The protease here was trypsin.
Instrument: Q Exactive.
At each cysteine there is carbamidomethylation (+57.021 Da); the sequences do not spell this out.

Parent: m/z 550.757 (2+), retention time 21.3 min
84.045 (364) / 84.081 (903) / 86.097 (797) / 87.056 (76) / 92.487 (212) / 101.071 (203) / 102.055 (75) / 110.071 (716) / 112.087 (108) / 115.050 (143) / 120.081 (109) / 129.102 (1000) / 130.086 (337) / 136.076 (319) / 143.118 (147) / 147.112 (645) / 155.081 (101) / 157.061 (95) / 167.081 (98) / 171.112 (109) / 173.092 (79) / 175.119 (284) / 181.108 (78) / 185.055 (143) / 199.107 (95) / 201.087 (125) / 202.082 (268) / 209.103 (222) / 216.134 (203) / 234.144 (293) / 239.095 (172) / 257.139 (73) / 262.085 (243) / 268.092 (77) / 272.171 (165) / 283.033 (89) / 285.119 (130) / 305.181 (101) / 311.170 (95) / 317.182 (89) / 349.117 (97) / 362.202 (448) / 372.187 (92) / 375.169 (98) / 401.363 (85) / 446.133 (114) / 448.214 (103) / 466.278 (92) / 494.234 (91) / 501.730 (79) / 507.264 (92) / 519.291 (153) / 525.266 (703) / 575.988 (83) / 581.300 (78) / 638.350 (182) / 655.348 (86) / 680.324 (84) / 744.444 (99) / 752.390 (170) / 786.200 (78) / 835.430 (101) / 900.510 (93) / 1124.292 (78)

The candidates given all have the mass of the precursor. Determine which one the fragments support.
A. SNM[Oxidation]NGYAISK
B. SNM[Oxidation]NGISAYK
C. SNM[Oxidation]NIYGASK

Choice C (SNM[Oxidation]NIYGASK). Totals of matched b and y ions: 6 for A, 5 for B and 9 for C.

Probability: 0.99
Marked peaks: 147.112 (y1+); 234.144 (y2+); 305.181 (y3+); 362.202 (y4+); 525.266 (y5+); 638.350 (y6+); 752.390 (y7+); 202.082 (b2+); 349.117 (b3+); 129.102 (y1-H2O+); 130.086 (y1-NH3+); 216.134 (y2-H2O+); 835.430 (y8-CH4SO+); 185.055 (b2-NH3+); 285.119 (b3-CH4SO+); 446.133 (b4-NH3+); 375.169 (internal M[Oxidation]NI); 84.081 (K-NH3 immonium); 86.097 (L/I immonium); 87.056 (N immonium); 136.076 (Y immonium)